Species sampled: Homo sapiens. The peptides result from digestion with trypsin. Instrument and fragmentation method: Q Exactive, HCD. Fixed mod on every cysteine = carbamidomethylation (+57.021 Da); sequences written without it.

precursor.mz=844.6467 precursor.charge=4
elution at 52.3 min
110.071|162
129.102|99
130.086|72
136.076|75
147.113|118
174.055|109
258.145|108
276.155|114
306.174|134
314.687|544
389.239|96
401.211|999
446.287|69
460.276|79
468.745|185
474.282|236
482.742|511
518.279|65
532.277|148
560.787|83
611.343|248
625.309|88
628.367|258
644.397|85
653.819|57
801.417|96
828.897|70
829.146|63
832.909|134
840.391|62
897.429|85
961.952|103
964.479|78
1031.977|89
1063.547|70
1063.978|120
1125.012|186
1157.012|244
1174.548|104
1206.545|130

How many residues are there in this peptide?
The peptide is 29 residues long.

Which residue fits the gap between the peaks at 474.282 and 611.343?
The two peaks differ by 137.061; this matches histidine (H), residue mass 137.059.

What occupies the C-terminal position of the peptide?
K (lysine).

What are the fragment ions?
- imm H, 110.071
- y1-H2O, 129.102
- y1-NH3, 130.086
- imm Y, 136.076
- y1, 147.113
- y2-H2O, 258.145
- y2, 276.155
- b5^2, 306.174
- y3, 389.239
- b6^2, 401.211
- a4, 446.287
- y4, 460.276
- b4, 474.282
- b7^2, 482.742
- b8^2, 532.277
- b9^2, 560.787
- b5, 611.343
- b10^2, 625.309
- y6, 644.397
- b11^2, 653.819
- b6, 801.417
- y15^2, 832.909
- parent-NH3^4, 840.391
- y16^2, 897.429
- y17^2, 961.952
- b7, 964.479
- y19-CH4SO^2, 1031.977
- b8, 1063.547
- y19^2, 1063.978
- y21-CH4SO^2, 1125.012
- y21^2, 1157.012
- y22-CH4SO^2, 1174.548
- y22^2, 1206.545

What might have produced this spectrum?
1. RAFVHW(kyn)YVGEGM(ox)EEGEFSEAREDLAALEK, 0.90

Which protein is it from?
Tubulin alpha-8 chain (TUBA8, Q9NY65), residues 402 to 430; the same sequence is also encoded elsewhere (other genes: 1).

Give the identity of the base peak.
The identity of the m/z 401.211 peak is b6^2: the first 6 residues (RAFVHW), charge 2+.

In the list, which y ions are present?
y1, y2, y3, y4, y6, y15, y16, y17, y19, y21 and y22.

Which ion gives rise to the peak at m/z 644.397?
The peak at m/z 644.397 comes from y6, that is, the last 6 residues (LAALEK), charge 1+.